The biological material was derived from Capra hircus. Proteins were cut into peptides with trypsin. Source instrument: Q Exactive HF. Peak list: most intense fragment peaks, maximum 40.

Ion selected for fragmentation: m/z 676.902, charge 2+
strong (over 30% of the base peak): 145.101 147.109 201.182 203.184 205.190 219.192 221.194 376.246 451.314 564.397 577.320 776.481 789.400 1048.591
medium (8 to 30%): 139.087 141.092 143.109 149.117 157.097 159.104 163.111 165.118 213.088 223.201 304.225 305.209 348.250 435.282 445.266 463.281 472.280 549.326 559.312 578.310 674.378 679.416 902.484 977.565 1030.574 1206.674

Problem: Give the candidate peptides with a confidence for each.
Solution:
- (+304.21)-ASNPDLK(+304.21) (99%)

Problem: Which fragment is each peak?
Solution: internal PD (213.088), intact tag (305.209), a1 (348.250), b1 (376.246), a2 (435.282), b2-H2O (445.266), y1 (451.314), b2 (463.281), a3 (549.326), b3-H2O (559.312), y2 (564.397), b3 (577.320), b4 (674.378), y3 (679.416), y4 (776.481), b5 (789.400), b6 (902.484), y6 (977.565)

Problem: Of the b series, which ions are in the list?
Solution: b1, b2, b3, b4, b5 and b6.

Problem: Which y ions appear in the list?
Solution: y1, y2, y3, y4 and y6.

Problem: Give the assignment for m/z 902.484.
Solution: m/z: 902.484 | Ion: b6 | Description: the first 6 residues (ASNPDL), charge 1+

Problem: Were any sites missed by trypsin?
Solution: Count: 0.